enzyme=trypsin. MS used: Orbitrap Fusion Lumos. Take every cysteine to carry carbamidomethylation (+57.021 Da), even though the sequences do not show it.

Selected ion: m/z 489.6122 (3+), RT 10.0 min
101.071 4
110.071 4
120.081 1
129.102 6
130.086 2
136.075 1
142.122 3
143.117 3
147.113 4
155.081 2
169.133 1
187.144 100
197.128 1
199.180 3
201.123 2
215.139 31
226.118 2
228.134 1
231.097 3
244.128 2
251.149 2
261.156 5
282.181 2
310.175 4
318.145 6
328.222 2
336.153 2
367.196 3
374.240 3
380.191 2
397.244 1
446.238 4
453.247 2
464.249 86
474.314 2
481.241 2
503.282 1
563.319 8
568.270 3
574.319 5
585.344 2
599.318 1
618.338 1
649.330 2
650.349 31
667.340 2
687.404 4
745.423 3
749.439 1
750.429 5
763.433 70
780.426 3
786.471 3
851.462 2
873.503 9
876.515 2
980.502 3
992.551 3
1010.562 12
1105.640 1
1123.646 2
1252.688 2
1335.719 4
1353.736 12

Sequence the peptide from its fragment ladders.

The precursor at m/z 489.6122 with charge 3+ has a neutral mass of 1465.815 Da.

y series, C-terminal residue first, counted from water plus a proton (19.018):
y1 147.113: +128.095 = K
y2 261.156: +114.043 = N
y3 374.240: +113.084 = L/I
y4 503.282: +129.042 = E
y5 574.319: +71.037 = A
y6 687.404: +113.085 = L/I
y7 786.471: +99.067 = V
y8 873.503: +87.032 = S
y9 1010.562: +137.059 = H
y10 1123.646: +113.084 = L/I
y11 1252.688: +129.042 = E
y12 1353.736: +101.048 = T
End of the y ladder to MH+: 113.09 = L/I

b series, read from the N-terminus, beginning at a proton (1.007):
b2 215.139: +214.132 = perhaps L/I + T (order unknown)
b? 780.426: +565.287 = residues not identified by this step

Peptide matched to the spectrum: ITELHSVIAELNK, computed mass 1465.814 Da. Caveat: nothing in these steps tells L from I.

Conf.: firm, 99%
Assigned peaks: [(147.113, "y1"), (261.156, "y2"), (374.240, "y3"), (503.282, "y4"), (574.319, "y5"), (687.404, "y6"), (786.471, "y7"), (873.503, "y8"), (1010.562, "y9"), (1123.646, "y10"), (1252.688, "y11"), (1353.736, "y12"), (215.139, "b2"), (780.426, "b7"), (129.102, "y1-H2O"), (130.086, "y1-NH3"), (244.128, "y2-NH3"), (992.551, "y9-H2O"), (1105.640, "y10-H2O"), (618.338, "y11-NH3²⁺"), (1335.719, "y12-H2O"), (197.128, "b2-H2O"), (187.144, "a2"), (228.134, "int LN"), (231.097, "int TE"), (251.149, "int LH"), (380.191, "int ELH"), (481.241, "int TELH"), (110.071, "immonium H")]